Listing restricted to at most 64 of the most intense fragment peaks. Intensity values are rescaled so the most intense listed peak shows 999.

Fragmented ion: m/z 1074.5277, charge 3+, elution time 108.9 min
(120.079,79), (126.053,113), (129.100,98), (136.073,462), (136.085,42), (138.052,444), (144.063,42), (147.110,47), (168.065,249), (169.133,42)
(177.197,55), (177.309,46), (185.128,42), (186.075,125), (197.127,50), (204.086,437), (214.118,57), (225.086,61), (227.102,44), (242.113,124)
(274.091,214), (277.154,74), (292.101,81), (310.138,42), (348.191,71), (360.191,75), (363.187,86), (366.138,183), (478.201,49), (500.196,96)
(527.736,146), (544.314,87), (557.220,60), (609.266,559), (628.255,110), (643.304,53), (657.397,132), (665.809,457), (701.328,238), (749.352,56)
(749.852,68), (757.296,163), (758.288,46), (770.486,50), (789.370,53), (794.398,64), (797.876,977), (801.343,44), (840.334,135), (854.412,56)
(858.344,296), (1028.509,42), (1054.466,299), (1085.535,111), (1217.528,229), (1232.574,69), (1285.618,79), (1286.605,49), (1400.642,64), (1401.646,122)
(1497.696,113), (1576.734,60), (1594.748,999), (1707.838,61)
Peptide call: [Carbamidomethyl]-SPEEGAETPVYLALLPPDAEGPHGQFVSEK
How sure: 0.70
Also possible: other (confidence 0.30)
Labelled peaks: Imm-F 120.079; Imm-Y 136.073; y1 147.110; internal PV-CO 169.133; internal LA 185.128; internal PV 197.127; a2 214.118; internal PE 227.102; b2 242.113; internal YL 277.154; internal PPD 310.138; internal YLA 348.191; y6-H2O++ 360.191; y3 363.187; b4 500.196; internal PVYLA 544.314; b5 557.220; b6 628.255; y12++ 643.304; internal PVYLAL 657.397; y14++ 749.352; y14++ 13C 749.852; b7 757.296; y15-NH3++ 789.370; y7 794.398; y15++ 797.876; b8-H2O 840.334; y16++ 854.412; b8 858.344; y9 1028.509; b10 1054.466; y10 1085.535; b11 1217.528; y12 1285.618; y13 1400.642; b13 1401.646; y14 1497.696; y15-H2O 1576.734; y15 1594.748; y16 1707.838

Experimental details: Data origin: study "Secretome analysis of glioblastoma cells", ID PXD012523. In terms of species, the sample is from Homo sapiens. The study asks which proteins glioblastoma cells secrete under hypoxia in a PERK-dependent way. Conditioned serum-free media from LN308 cells were collected after 72 h under hypoxia or normoxia, with or without the PERK inhibitor GSK2606414, and analysed by label-free shotgun proteomics. Sample conditions: strain: LN308 glioblastoma cell line; material: conditioned medium (secretome); medium: serum-free DMEM; extract: ethanol-precipitated proteins, tryptic digest. Proteolytic enzyme: trypsin. MS instrument: Q Exactive | fragmentation: HCD.